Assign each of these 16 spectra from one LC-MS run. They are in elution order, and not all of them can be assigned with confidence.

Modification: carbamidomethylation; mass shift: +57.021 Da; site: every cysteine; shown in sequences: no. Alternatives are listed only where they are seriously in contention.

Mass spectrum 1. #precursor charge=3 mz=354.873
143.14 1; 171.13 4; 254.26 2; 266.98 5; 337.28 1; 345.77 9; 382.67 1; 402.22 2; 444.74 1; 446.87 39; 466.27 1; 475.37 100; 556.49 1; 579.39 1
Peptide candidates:
- LGGAAHAQPIK - 0.99
Chemical formula: C47H79N15O13; Intensity explained: 85%
Marked peaks: 171.13 [b2+]; 446.87 [y9++]; 475.37 [y10++]

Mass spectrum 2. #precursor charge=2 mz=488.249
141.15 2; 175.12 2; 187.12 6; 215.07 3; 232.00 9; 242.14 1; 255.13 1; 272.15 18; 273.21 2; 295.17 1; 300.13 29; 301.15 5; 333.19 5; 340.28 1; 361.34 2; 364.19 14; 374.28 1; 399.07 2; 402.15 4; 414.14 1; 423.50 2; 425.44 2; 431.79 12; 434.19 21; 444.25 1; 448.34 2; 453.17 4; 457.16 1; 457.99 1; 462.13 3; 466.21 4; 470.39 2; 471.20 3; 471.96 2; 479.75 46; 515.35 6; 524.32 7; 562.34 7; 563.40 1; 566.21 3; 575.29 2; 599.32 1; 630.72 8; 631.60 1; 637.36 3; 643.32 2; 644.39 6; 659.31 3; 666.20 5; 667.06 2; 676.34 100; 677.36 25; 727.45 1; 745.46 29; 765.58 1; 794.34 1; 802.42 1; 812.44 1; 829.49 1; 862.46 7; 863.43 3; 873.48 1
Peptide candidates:
- LWNNDSVK - 0.99
Chemical formula: C43H66N12O14; Intensity explained: 47%
Marked peaks: 272.15 [a2+]; 300.13 [b2+]; 333.19 [y3+]; 431.79 [y7++]; 562.34 [y5+]; 563.40 [y5+ isotope]; 659.31 [y6-NH3+]; 676.34 [y6+]; 677.36 [y6+ isotope]; 862.46 [y7+]; 863.43 [y7+ isotope]

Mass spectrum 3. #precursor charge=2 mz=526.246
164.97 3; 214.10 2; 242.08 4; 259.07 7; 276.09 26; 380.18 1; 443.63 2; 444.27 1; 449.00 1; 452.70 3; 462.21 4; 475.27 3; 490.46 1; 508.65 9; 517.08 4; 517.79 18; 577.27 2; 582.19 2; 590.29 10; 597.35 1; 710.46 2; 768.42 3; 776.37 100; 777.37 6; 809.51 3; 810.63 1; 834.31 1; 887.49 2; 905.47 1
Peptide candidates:
- FQWDEQAK - 0.99
Chemical formula: C48H66N12O15; Intensity explained: 74%
Marked peaks: 259.07 [b2-NH3+]; 276.09 [b2+]; 443.63 [y7-H2O++]; 444.27 [b3-H2O+]; 452.70 [y7++]; 462.21 [b3+]; 475.27 [y4+]; 577.27 [b4+]; 590.29 [y5+]; 776.37 [y6+]; 777.37 [y6+ isotope]; 834.31 [b6+]; 905.47 [b7+]

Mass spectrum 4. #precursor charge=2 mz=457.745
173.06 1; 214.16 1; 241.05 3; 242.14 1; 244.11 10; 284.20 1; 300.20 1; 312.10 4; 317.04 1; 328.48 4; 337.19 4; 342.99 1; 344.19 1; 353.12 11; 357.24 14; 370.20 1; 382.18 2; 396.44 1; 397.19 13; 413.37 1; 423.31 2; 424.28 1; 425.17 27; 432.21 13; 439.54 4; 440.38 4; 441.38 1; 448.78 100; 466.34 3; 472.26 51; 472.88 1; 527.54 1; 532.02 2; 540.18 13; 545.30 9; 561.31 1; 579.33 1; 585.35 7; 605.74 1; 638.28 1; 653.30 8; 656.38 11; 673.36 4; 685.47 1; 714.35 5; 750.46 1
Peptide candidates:
- EEAIDLPK - 0.99
Chemical formula: C40H67N9O15; Intensity explained: 70%
Marked peaks: 241.05 [b2-H2O+]; 244.11 [y2+]; 312.10 [b3-H2O+]; 357.24 [y3+]; 425.17 [b4-H2O+]; 448.78 [precursor-H2O++]; 472.26 [y4+]; 540.18 [b5-H2O+]; 585.35 [y5+]; 653.30 [b6-H2O+]; 656.38 [y6+]

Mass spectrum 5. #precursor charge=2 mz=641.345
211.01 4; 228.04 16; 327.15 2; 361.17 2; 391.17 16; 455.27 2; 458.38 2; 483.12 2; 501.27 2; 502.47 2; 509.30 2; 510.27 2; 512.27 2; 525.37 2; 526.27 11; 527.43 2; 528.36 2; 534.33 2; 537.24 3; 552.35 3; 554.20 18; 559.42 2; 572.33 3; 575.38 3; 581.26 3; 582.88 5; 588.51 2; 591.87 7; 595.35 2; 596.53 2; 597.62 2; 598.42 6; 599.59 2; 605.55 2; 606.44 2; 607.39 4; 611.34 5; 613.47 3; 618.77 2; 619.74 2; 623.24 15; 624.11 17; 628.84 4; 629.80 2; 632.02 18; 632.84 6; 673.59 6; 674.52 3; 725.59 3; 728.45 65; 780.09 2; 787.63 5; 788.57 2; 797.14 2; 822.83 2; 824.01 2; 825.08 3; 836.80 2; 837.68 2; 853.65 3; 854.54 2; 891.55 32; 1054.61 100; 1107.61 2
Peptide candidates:
- VQYYPETLIR - 0.99
Chemical formula: C60H92N14O17; Intensity explained: 68%
Marked peaks: 211.01 [b2-NH3+]; 228.04 [b2+]; 391.17 [b3+]; 526.27 [a4+]; 537.24 [b4-NH3+]; 554.20 [b4+]; 591.87 [y9++]; 613.47 [y5-H2O+]; 623.24 [a5+]; 632.02 [precursor-H2O++]; 728.45 [y6+]; 891.55 [y7+]; 1054.61 [y8+]

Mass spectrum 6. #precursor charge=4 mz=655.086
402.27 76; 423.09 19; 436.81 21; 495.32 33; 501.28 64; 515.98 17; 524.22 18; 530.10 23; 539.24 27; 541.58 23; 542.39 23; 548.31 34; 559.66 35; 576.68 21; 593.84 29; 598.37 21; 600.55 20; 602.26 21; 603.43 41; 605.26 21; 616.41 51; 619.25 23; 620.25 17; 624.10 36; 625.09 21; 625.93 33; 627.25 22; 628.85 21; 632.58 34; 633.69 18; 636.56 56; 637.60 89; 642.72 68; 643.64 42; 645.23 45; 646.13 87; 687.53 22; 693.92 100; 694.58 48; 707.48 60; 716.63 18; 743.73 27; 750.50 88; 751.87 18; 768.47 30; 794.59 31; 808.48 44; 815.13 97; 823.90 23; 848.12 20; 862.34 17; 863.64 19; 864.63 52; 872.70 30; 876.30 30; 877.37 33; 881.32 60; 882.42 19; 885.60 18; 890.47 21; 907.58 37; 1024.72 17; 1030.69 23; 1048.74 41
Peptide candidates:
- REGAEVTFVELAERPTIEEWQK - 0.90
Chemical formula: C116H181N31O38; Intensity explained: 26%
Marked peaks: 495.32 [b9++]; 515.98 [y8++]; 593.84 [y9++]; 616.41 [b11++]; 625.93 [y15+++]; 693.92 [y11++]; 716.63 [b13++]; 750.50 [y12++]; 794.59 [b14++]; 815.13 [y13++]; 864.63 [y14++]; 890.47 [b8+]; 1030.69 [y8+]

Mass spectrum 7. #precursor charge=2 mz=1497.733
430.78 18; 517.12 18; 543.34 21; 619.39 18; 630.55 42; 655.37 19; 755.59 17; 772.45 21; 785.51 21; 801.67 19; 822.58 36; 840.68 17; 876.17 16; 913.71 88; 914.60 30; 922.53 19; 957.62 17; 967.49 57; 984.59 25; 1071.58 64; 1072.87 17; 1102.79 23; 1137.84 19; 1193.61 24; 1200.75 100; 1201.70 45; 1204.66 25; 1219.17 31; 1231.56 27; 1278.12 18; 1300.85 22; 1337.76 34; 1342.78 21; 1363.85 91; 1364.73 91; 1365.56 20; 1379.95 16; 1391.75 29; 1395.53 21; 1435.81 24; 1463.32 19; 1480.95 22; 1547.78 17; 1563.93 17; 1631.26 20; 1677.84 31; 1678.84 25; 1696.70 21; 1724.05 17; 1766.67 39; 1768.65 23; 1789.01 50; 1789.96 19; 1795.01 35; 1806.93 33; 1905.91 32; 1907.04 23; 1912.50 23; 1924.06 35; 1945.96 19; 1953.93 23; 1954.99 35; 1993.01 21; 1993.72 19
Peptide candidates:
- VLVETGAGLGSGFENEAYESAGAEIIADPK - 0.90
Chemical formula: C131H204N32O48; Intensity explained: 48%
Marked peaks: 543.34 [y5+]; 785.51 [y7+]; 822.58 [b9-H2O+]; 840.68 [b9+]; 913.71 [y9+]; 914.60 [y9+ isotope]; 984.59 [y10+ or b11+]; 1071.58 [y11+]; 1200.75 [y12+]; 1201.70 [y12+ isotope]; 1363.85 [y13+]; 1364.73 [y13+ isotope]; 1391.75 [y28++]; 1563.93 [y15+]; 1677.84 [y16+]; 1678.84 [y16+ isotope]; 1795.01 [b18+]; 1806.93 [y17+]; 1905.91 [b19-H2O+]; 1924.06 [b19+]; 1953.93 [y18+]; 1993.01 [b20-H2O+ or y19-H2O+]

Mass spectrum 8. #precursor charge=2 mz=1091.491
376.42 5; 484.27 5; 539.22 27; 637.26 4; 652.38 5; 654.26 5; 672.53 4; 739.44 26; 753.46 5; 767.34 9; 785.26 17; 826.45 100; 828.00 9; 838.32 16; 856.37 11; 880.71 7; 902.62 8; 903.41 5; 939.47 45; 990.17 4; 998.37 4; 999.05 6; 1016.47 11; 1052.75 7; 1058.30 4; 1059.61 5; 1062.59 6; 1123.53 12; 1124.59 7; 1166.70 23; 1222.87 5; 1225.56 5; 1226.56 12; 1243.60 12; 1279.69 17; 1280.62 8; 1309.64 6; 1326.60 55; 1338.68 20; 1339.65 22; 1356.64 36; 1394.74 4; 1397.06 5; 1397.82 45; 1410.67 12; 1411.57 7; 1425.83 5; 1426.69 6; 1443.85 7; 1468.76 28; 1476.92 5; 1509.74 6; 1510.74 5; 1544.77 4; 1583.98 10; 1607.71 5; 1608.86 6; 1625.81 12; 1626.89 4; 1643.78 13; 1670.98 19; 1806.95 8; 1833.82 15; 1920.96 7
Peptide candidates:
- GGAYYSDAACNLISSIYNDK - 0.99
Chemical formula: C94H140N24O34S; Intensity explained: 78%
Marked peaks: 376.42 [y3+]; 484.27 [a5+]; 539.22 [y4+]; 652.38 [y5+]; 739.44 [y6+]; 767.34 [b8-H2O+]; 785.26 [b8+]; 826.45 [y7+]; 838.32 [b9-H2O+]; 856.37 [b9+]; 939.47 [y8+]; 990.17 [y17-H2O++]; 998.37 [b10-H2O+]; 999.05 [y17++]; 1016.47 [b10+]; 1052.75 [y9+]; 1166.70 [y10+]; 1225.56 [b12-H2O+]; 1226.56 [b12-NH3+]; 1243.60 [b12+]; 1309.64 [y11-NH3+]; 1326.60 [y11+]; 1338.68 [b13-H2O+]; 1339.65 [b13-NH3+]; 1356.64 [b13+]; 1397.82 [y12+]; 1426.69 [b14-NH3+]; 1443.85 [b14+]; 1468.76 [y13+]; 1583.98 [y14+]; 1625.81 [b16-H2O+]; 1643.78 [b16+]; 1670.98 [y15+]; 1806.95 [b17+]; 1833.82 [y16+]; 1920.96 [b18+]

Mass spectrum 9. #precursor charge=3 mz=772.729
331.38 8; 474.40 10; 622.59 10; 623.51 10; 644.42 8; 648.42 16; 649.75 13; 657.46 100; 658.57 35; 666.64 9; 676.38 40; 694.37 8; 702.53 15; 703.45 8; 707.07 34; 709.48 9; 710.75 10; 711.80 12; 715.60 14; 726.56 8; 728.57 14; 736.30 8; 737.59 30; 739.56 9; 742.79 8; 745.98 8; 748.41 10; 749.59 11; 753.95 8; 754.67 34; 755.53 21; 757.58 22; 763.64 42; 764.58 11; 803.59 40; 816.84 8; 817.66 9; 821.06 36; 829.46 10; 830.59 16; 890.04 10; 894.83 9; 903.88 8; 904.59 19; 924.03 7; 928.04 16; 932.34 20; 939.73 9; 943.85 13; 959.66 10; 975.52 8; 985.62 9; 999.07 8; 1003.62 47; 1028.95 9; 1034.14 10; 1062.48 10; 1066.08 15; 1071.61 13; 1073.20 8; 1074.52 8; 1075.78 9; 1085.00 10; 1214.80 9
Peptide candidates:
- GQYIDVVEVPAADGVTDLDALR - 0.90
Chemical formula: C101H162N26O36; Intensity explained: 45%
Marked peaks: 331.38 [b3-H2O+]; 474.40 [y4+]; 648.42 [a6+ or y13-H2O++]; 657.46 [y13++]; 676.38 [b6+]; 702.53 [y6+]; 703.45 [y6+ isotope]; 707.07 [y14++]; 757.58 [b15++ or b7-H2O+]; 803.59 [y7+]; 821.06 [y16++]; 904.59 [b8+]; 928.04 [y18++]; 959.66 [y9+]; 985.62 [b9-H2O+]; 1003.62 [b9+]; 1066.08 [y20++]; 1071.61 [b21++]; 1074.52 [y10+]

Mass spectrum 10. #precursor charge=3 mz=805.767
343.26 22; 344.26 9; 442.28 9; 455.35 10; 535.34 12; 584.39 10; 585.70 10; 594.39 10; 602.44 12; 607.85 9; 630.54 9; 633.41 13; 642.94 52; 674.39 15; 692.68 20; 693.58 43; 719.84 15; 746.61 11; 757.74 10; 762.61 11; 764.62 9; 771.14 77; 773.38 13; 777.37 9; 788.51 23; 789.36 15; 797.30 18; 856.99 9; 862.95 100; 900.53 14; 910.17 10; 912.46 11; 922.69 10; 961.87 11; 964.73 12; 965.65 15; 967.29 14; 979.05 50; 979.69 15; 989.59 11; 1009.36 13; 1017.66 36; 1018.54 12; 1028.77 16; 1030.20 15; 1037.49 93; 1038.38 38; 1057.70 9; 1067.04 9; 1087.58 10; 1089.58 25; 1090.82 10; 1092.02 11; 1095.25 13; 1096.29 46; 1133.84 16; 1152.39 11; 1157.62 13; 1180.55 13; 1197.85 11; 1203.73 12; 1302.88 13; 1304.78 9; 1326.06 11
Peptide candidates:
- QTLMPYEIIIVNDAGESVVPVK - 0.70
- something else - 0.30
Marked peaks: 343.26 [y3+ or b3+]; 442.28 [y4+]; 777.37 [y15++]; 1037.49 [y19++ or b19++]; 1089.58 [b9+]

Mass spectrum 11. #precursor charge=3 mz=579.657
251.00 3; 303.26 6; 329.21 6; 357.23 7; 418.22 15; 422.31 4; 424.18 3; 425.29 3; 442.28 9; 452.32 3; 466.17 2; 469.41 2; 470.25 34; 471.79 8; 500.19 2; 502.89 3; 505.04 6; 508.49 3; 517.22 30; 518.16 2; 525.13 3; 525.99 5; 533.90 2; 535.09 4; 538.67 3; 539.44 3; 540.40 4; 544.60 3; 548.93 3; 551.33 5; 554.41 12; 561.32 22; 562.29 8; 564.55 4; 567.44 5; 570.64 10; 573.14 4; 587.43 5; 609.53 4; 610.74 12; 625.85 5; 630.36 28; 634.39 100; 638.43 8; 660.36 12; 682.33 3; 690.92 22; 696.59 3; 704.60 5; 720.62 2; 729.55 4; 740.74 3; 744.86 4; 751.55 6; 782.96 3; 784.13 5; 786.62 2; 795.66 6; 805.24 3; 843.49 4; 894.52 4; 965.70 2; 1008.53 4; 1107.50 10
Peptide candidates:
- AGDIIPEVVNVLVDQR - 0.99
Chemical formula: C76H129N21O25; Intensity explained: 64%
Marked peaks: 303.26 [y2+]; 357.23 [b4+]; 418.22 [y3+]; 442.28 [a5+]; 452.32 [b5-H2O+]; 470.25 [b5+]; 471.79 [y8++]; 517.22 [y4+]; 518.16 [y4+ isotope]; 554.41 [b11++]; 567.44 [b6+]; 610.74 [b12++]; 630.36 [y5+]; 634.39 [y11++]; 660.36 [b13++]; 690.92 [y12++]; 729.55 [y6+]; 843.49 [y7+]; 894.52 [b9+]; 1008.53 [b10+]; 1107.50 [b11+]

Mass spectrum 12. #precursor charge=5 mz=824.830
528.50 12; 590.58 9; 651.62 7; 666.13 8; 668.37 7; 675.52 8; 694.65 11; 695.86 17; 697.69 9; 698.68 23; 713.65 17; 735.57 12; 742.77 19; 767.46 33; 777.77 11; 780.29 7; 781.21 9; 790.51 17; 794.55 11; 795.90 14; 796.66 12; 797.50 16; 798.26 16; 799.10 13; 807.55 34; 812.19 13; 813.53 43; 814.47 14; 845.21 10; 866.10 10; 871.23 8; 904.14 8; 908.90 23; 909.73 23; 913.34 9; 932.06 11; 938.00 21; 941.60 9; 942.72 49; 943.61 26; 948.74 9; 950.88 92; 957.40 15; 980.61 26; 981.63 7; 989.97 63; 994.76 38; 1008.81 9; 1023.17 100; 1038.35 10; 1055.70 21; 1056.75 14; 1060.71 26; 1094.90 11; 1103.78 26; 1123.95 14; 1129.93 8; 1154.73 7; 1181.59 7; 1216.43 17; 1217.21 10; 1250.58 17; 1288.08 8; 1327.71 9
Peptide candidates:
- WSELSIHTTHEAVEPISNILHEAGASGVVIEDPLDLIK - 0.90
Chemical formula: C184H291N47O60; Intensity explained: 23%
Marked peaks: 528.50 [b9++ or y9++]; 698.68 [y6+]; 813.53 [y7+]; 814.47 [y7+ isotope]; 942.72 [y8+]; 943.61 [y8+ isotope]; 989.97 [b28+++]; 1055.70 [y9+ or b9+]; 1129.93 [b20++]; 1154.73 [y10+]; 1288.08 [b36+++]

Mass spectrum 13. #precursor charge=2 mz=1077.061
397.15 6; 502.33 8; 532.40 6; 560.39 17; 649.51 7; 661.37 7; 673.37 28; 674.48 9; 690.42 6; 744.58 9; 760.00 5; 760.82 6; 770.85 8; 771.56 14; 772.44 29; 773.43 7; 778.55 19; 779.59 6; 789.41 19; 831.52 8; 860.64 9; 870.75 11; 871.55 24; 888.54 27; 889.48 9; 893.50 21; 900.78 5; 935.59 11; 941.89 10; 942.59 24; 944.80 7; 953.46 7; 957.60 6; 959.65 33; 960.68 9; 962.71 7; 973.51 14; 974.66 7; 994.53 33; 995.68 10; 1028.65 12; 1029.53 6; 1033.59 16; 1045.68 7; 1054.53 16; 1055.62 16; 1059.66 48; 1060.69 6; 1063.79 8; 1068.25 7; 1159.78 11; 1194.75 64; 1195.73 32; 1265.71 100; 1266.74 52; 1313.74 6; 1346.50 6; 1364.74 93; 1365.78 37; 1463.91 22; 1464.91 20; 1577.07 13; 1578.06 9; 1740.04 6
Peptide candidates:
- QLGDYLVVAISTDEFNLQK - 0.99
Chemical formula: C97H153N23O32; Intensity explained: 77%
Marked peaks: 397.15 [b4-NH3+]; 502.33 [y4+]; 532.40 [y9-H2O++]; 560.39 [b5-NH3+]; 649.51 [y5+]; 673.37 [b6-NH3+]; 674.48 [b6-NH3+ isotope]; 690.42 [b6+]; 771.56 [b7-H2O+]; 772.44 [b7-NH3+]; 773.43 [b7-NH3+ isotope]; 778.55 [y6+]; 779.59 [y6+ isotope]; 789.41 [b7+]; 860.64 [a8+]; 870.75 [y15++]; 871.55 [b8-NH3+]; 888.54 [b8+]; 889.48 [b8+ isotope]; 893.50 [y7+]; 942.59 [b9-NH3+]; 959.65 [b9+]; 960.68 [b9+ isotope]; 994.53 [y8+]; 995.68 [y8+ isotope]; 1068.25 [precursor-H2O++]; 1159.78 [b11+]; 1194.75 [y10+]; 1195.73 [y10+ isotope]; 1265.71 [y11+]; 1266.74 [y11+ isotope]; 1364.74 [y12+]; 1365.78 [y12+ isotope]; 1463.91 [y13+]; 1464.91 [y13+ isotope]; 1577.07 [y14+]; 1578.06 [y14+ isotope]; 1740.04 [y15+]

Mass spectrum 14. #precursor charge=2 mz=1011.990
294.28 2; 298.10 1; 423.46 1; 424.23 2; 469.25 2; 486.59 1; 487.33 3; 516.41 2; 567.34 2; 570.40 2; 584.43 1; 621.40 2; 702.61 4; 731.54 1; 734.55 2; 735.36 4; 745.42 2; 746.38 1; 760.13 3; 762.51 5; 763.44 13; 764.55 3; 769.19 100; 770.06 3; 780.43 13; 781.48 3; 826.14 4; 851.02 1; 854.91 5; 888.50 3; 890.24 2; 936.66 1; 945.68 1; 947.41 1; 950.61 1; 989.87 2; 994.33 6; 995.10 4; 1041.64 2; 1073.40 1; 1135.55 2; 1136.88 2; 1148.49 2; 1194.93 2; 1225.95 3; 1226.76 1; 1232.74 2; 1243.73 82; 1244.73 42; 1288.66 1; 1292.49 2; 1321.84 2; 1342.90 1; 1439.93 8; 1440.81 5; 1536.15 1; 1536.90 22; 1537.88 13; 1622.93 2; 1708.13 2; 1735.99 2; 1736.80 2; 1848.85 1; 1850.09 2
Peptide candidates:
- EWGNPPVPEEWWDIIR - 0.99
Chemical formula: C96H131N23O26; Intensity explained: 80%
Marked peaks: 469.25 [b4-H2O+]; 487.33 [b4+]; 516.41 [y4+]; 567.34 [b5-NH3+]; 702.61 [y5+]; 760.13 [y12-H2O++]; 762.51 [b7-H2O+]; 763.44 [b7-NH3+]; 764.55 [b7-NH3+ isotope]; 769.19 [y12++]; 780.43 [b7+]; 781.48 [b7+ isotope]; 826.14 [y13++]; 888.50 [y6+]; 1243.73 [y9+]; 1244.73 [y9+ isotope]; 1439.93 [y11+]; 1440.81 [y11+ isotope]; 1536.90 [y12+]; 1537.88 [y12+ isotope]; 1708.13 [y14+]

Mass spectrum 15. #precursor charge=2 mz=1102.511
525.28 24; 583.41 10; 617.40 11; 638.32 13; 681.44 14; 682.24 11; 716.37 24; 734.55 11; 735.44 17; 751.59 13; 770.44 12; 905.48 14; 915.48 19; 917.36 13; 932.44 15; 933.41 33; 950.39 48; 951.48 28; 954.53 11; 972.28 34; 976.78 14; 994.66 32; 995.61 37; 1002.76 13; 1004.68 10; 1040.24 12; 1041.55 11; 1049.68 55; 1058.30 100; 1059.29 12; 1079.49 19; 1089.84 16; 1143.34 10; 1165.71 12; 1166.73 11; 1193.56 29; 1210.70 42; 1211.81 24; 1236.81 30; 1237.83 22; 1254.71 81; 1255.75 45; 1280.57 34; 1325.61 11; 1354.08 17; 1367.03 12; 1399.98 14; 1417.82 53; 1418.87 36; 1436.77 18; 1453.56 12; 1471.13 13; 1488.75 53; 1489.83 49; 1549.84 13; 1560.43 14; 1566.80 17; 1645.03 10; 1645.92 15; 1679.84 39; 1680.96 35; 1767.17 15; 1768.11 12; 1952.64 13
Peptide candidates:
- SNDENGVAYFIDQLLSGQYA - 0.99
Chemical formula: C97H142N24O35; Intensity explained: 54%
Marked peaks: 525.28 [y5+]; 617.40 [b6+]; 638.32 [y6+]; 716.37 [b7+]; 751.59 [y7+]; 770.44 [b8-NH3+]; 932.44 [b9-H2O+]; 933.41 [b9-NH3+]; 950.39 [b9+]; 951.48 [b9+ isotope]; 994.66 [y9+]; 1079.49 [b10-H2O+]; 1193.56 [b11-NH3+]; 1210.70 [b11+]; 1211.81 [b11+ isotope]; 1254.71 [y11+]; 1255.75 [y11+ isotope]; 1325.61 [b12+]; 1417.82 [y12+]; 1418.87 [y12+ isotope]; 1453.56 [b13+]; 1488.75 [y13+]; 1489.83 [y13+ isotope]; 1549.84 [b14-NH3+]; 1566.80 [b14+]; 1645.03 [y15+]; 1679.84 [b15+]; 1680.96 [b15+ isotope]

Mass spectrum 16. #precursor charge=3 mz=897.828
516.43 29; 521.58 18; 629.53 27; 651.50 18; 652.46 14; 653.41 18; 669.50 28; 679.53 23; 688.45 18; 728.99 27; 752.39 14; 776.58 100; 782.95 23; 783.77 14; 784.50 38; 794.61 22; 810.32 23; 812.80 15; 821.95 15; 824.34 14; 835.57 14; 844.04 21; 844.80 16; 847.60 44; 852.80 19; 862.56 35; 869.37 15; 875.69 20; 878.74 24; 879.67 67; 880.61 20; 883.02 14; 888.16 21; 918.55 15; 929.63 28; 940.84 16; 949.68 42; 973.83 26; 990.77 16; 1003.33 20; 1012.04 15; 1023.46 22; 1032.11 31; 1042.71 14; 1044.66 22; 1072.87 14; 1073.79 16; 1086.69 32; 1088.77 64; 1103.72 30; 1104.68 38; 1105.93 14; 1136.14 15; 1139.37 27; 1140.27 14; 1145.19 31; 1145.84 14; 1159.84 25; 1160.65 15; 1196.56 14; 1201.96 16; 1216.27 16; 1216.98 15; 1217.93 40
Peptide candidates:
- ELIQNAFGSLSQSVLNTIFLLIDR - 0.90
Chemical formula: C122H199N31O37; Intensity explained: 37%
Marked peaks: 516.43 [y4+]; 629.53 [y5+]; 651.50 [b6-H2O+]; 669.50 [b6+]; 688.45 [b13++]; 776.58 [y6+]; 794.61 [b15++]; 810.32 [y14++]; 949.68 [b18-H2O++]; 990.77 [y8+]; 1032.11 [b19++]; 1086.69 [y9-H2O+]; 1088.77 [b20++]; 1104.68 [y9+ or y20++]; 1145.19 [b21++]; 1201.96 [b22++]; 1217.93 [y10+]

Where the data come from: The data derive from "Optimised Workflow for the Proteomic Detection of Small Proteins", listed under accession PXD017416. The material is from Bacillus subtilis subsp. subtilis str. 168. The sample: strain: 168 trp+; material: cells; extract: trypsin digest; method: LTQ Orbitrap Elite, CID. Proteolytic enzyme: trypsin. The spectra were recorded with CID fragmentation. The fragment scans are low resolution (about ±0.5 m/z).